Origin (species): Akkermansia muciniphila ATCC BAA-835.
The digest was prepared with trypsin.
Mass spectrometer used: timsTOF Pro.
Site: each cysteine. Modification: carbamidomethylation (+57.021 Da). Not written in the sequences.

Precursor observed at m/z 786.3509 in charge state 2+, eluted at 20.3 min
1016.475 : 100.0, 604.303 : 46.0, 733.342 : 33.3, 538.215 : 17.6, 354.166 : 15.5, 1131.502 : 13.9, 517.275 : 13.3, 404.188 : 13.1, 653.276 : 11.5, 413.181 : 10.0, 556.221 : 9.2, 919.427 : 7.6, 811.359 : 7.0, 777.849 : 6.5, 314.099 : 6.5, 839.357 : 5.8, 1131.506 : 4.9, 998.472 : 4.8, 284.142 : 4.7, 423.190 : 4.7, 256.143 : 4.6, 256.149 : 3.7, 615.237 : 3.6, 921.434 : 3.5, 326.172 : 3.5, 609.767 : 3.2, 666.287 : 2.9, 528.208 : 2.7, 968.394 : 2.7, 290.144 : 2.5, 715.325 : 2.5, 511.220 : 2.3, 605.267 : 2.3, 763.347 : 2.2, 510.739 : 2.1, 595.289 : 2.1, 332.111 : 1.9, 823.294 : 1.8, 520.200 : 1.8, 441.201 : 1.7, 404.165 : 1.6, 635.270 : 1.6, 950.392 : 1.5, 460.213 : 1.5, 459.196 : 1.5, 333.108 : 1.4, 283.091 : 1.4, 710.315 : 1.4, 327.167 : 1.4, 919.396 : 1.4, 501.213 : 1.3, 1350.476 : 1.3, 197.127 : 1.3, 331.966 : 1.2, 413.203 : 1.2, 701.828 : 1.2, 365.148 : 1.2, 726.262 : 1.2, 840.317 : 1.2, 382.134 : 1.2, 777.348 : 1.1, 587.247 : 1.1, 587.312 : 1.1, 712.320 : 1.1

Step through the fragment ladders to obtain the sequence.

Converting the precursor at m/z 786.3509 (2+) to neutral mass gives 1570.687 Da.

Here is the y series, read from the C-terminus and starting from water plus a proton (19.018):
y2 290.144: +271.126 = a gap consistent with D + R
y3 404.188: +114.044 = N
y4 517.275: +113.087 = L/I
y5 604.303: +87.028 = S
y6 733.342: +129.039 = E
y7 919.427: +186.085 = W
y8 1016.475: +97.048 = P
y9 1131.506: +115.031 = D
The gap from the last y ion to the whole peptide (MH+) is 440.19, which corresponds to an unresolved gap

b-ion ladder, read starting at the N-terminus, from a single proton (1.007):
b? 354.166: +353.159 = an unresolved gap
b? 441.201: +87.035 = S
b? 556.221: +115.020 = D
b? 653.276: +97.055 = P
b? 839.357: +186.081 = W
b? 968.394: +129.037 = E

These steps get as far as [gap 353.159]SDPWESLN[gap 271.126], leaving the gaps open. I and L are not distinguished.

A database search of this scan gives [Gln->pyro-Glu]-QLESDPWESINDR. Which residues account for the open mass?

Gap 353.159 -> [Gln->pyro-Glu]-QLE (353.159)
Gap 271.126 -> DR (271.128)
The whole peptide comes to 1570.690 Da, against 1570.687 measured.

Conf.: 99%
Interpreted peaks: 197.127 [a2+]; 290.144 [y2+]; 326.172 [a3+]; 354.166 [b3+]; 404.188 [y3+]; 413.181 [internal PWE]; 413.203 [a4+]; 423.190 [b4-H2O+]; 441.201 [b4+]; 460.213 [y7++]; 517.275 [y4+]; 528.208 [internal DPWE]; 538.215 [b5-H2O+]; 556.221 [b5+]; 604.303 [y5+]; 609.767 [y10++]; 635.270 [b6-H2O+]; 653.276 [b6+]; 715.325 [y6-H2O+]; 733.342 [y6+]; 777.348 [precursor-H2O++]; 777.849 [precursor-NH3++]; 811.359 [a7+]; 839.357 [b7+]; 919.427 [y7+]; 950.392 [b8-H2O+]; 968.394 [b8+]; 998.472 [y8-H2O+]; 1016.475 [y8+]; 1131.506 [y9+]